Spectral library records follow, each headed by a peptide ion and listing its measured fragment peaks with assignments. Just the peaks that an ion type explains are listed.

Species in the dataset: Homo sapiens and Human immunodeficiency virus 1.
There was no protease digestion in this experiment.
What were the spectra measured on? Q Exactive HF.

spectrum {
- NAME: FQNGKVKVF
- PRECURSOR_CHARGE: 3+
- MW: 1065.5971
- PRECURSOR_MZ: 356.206
Peak m/z,abundance,annotation
84.044,1.8,immonium Q-NH3
84.081,4.6,immonium K-NH3
101.071,1.1,immonium Q
120.081,100.0,immonium F
166.086,10.2,y1
265.155,1.5,y2
276.134,1.2,b2
393.250,1.2,y3
451.267,2.2,b8(2+)
492.318,1.0,y4
791.478,1.7,y7
902.506,6.3,y8-NH3
919.536,1.2,y8
1066.604,3.2,p
}
Estimated confidence: high

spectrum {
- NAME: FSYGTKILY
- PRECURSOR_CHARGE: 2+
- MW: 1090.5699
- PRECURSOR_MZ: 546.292
Peak m/z,abundance,annotation
84.081,19.4,immonium K-NH3
86.097,40.8,immonium L/I
120.081,100.0,immonium F
136.076,50.8,immonium Y
182.081,18.7,y1
207.113,28.8,a2
217.097,2.2,b2-H2O
223.108,3.2,int SY-CO
230.150,2.3,int TK
235.108,13.6,b2
251.103,3.1,int SY
287.171,2.8,int GTK
295.165,4.5,y2
380.161,2.0,b3-H2O
400.256,6.2,int GTKI
450.235,3.2,int YGTK
676.404,9.3,y6-H2O
694.414,6.5,y6
779.410,2.9,b7-H2O
797.420,4.9,b7
857.477,5.2,y7
}
Estimated confidence: high

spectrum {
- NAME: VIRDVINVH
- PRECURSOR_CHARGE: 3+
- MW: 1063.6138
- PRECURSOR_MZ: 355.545
Peak m/z,abundance,annotation
86.097,73.1,immonium L/I
110.071,39.5,immonium H
156.077,100.0,y1
185.165,15.1,a2
213.160,2.2,b2
228.134,3.1,int IN
237.135,2.4,y2-H2O
255.145,11.6,y2
270.192,1.3,int IR
272.135,2.0,int RD
351.178,1.1,y3-H2O
352.161,3.4,y3-NH3
369.188,18.5,y3
369.261,1.6,b3
385.219,6.8,int IRD
456.293,5.7,a4
467.261,1.1,b4-NH3
482.272,6.8,y4
483.285,33.0,y8(2+)
484.288,33.4,b4
555.362,28.3,a5
583.356,30.7,b5
782.487,17.4,a7
810.482,17.2,b7
835.441,1.2,y7-NH3
852.468,18.6,y7
948.522,2.4,y8-NH3
}
Estimated confidence: high